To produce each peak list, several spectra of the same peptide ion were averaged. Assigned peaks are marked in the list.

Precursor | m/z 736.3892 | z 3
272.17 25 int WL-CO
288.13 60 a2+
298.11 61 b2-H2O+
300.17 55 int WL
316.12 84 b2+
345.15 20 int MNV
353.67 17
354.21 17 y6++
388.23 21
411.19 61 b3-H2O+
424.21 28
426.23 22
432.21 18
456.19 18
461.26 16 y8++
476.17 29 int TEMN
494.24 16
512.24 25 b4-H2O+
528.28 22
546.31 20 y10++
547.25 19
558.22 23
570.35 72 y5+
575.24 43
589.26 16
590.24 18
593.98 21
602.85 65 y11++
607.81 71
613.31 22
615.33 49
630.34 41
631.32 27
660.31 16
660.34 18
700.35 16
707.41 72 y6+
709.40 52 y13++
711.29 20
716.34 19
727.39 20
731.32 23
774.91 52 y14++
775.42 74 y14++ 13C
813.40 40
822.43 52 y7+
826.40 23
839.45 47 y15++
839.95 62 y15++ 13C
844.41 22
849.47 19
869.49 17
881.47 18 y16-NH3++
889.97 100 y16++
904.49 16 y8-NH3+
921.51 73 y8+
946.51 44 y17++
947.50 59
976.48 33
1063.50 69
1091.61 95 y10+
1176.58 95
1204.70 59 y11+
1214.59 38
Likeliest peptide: EWLTEMNVLGIVDHPNLVK (99%)
PTMs: none
Molecular formula: C100H159N25O29S
Theoretical neutral mass: 2206.1456 Da
Intensity explained: 57%
Order taken from the database: E1-W2, N7-V8, G10-I11, P15-K19

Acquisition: The sample was obtained from Zea mays. The experiment used CID for fragmentation.